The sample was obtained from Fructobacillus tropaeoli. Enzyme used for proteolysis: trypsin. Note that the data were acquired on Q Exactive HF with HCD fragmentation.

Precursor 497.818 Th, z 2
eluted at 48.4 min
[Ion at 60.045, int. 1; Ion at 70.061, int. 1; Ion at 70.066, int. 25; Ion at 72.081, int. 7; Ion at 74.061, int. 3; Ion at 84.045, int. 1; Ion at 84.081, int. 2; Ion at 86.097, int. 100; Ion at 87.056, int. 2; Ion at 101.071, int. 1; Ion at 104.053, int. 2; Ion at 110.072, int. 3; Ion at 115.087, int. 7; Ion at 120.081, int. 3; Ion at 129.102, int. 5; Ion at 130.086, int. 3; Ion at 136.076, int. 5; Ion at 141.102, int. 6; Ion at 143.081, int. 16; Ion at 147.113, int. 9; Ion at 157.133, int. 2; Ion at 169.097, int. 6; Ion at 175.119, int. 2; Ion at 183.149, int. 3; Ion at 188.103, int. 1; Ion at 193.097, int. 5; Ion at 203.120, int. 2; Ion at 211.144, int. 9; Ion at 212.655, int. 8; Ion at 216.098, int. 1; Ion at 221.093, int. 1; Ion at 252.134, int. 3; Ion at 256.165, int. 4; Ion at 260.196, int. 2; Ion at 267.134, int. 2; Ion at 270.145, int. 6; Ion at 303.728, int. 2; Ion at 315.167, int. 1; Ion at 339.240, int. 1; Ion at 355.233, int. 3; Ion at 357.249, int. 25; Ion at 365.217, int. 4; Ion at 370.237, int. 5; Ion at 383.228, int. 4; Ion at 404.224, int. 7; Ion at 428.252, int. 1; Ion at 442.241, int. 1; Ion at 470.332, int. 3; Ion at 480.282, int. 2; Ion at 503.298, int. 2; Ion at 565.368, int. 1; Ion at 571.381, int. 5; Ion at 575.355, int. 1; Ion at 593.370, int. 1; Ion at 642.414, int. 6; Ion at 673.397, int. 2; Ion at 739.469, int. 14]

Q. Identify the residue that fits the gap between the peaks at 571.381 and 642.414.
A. Between the peaks lies a gap of 71.033, matching alanine (A), for which the residue mass is 71.037.

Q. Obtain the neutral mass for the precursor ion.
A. It is 993.621 Da, since (m/z − 1.00728) × 2 gives that value.

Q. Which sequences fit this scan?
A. AALPATLPLK (confident, 99%)

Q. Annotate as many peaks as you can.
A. 86.097 is immonium L/I; 70.066 is immonium P; 357.249 is y3; 143.081 is b2; 739.469 is y7; 147.113 is y1; 211.144 is LP internal; 115.087 is a2; 270.145 is PAT internal; 642.414 is y6; 169.097 is PA internal; 141.102 is PA-CO internal; 571.381 is y5; 129.102 is y1-H2O; 370.237 is y7²⁺; 383.228 is LPAT internal; 256.165 is b3; 74.061 is immonium T; 183.149 is LP-CO internal; 130.086 is y1-NH3; 470.332 is y4; 252.134 is PAT-H2O internal; 480.282 is PATLP internal; 84.081 is immonium K-NH3; 260.196 is y2; 339.240 is y3-H2O

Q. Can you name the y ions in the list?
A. y1, y2, y3, y4, y5, y6 and y7.

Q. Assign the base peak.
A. m/z 86.097 represents immonium L/I, namely the immonium ion of leucine or isoleucine.

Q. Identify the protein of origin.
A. Homoserine kinase (thrB, A0ABM9MSB2), residues 173 to 182.